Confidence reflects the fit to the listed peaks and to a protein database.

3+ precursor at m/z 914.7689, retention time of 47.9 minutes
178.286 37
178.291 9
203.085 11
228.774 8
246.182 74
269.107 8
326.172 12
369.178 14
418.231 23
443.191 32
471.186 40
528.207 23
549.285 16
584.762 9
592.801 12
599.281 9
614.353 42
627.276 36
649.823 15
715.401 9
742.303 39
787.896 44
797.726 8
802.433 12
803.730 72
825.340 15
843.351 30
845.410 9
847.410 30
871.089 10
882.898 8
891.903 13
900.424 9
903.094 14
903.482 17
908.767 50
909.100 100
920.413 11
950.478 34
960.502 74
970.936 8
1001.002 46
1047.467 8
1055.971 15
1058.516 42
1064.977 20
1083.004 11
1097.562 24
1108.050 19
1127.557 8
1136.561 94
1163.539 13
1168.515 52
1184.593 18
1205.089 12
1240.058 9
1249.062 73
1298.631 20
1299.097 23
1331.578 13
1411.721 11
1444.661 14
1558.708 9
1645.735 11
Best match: MAMHGVDTPIDYLNSHGTSTPVGDVK [99%]
Modified residues: none
Theoretical neutral mass: 2741.2789 Da
Precursor mass error: +2.2 ppm
Matched intensity: 91%
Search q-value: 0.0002
Source protein: 3-oxoacyl-[acyl-carrier-protein] synthase 1 (fabB, P0A953)
Measured neutral mass: 2741.285 Da
Stretches of unproven order: P9-I10, P21-V22, G23-D24, V25-K26
Annotated peaks:
178.286 37 ?
178.291 9 ?
203.085 11 b2
228.774 8 ?
246.182 74 y2
269.107 8 internal MH
326.172 12 internal PID
369.178 14 internal PVGD
418.231 23 y4
443.191 32 a4
471.186 40 b4
528.207 23 b5
549.285 16 y11(2+)
584.762 9 b11(2+)
592.801 12 y12(2+)
599.281 9 a6
614.353 42 y6
627.276 36 b6
649.823 15 y13(2+)
715.401 9 y7
742.303 39 b7
787.896 44 y15(2+)
797.726 8 ?
802.433 12 y8
803.730 72 y23(3+)
825.340 15 b8-H2O
843.351 30 b8
845.410 9 y16(2+)
847.410 30 y24(3+)
871.089 10 y25(3+)
882.898 8 b16-H2O(2+)
891.903 13 b16(2+)
900.424 9 ?
903.094 14 ?
903.482 17 y9
908.767 50 precursor-H2O(3+)
909.100 100 precursor-NH3(3+)
920.413 11 b17(2+)
950.478 34 y18(2+)
960.502 74 y10
970.936 8 b18(2+)
1001.002 46 y19(2+)
1047.467 8 ?
1055.971 15 b20-H2O(2+)
1058.516 42 y20(2+)
1064.977 20 b20(2+)
1083.004 11 ?
1097.562 24 y11
1108.050 19 y21(2+)
1127.557 8 y22-H2O(2+)
1136.561 94 y22(2+)
1163.539 13 ?
1168.515 52 b11
1184.593 18 y12
1205.089 12 y23(2+)
1240.058 9 b24-H2O(2+)
1249.062 73 b24(2+)
1298.631 20 y13
1299.097 23 ?
1331.578 13 b12
1411.721 11 y14
1444.661 14 b13
1558.708 9 b14
1645.735 11 b15

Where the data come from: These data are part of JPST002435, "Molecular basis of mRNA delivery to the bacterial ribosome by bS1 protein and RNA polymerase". The specimen is from Escherichia coli. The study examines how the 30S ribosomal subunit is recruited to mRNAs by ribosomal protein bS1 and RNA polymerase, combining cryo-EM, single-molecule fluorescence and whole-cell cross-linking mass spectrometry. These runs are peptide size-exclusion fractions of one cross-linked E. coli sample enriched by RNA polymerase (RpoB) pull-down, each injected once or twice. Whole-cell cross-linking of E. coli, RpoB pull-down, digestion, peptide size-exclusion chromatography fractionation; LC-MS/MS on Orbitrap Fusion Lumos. The sample: fraction: peptide SEC fraction 7. Proteolysis: trypsin. Instrument and fragmentation method: Orbitrap Fusion Lumos, HCD.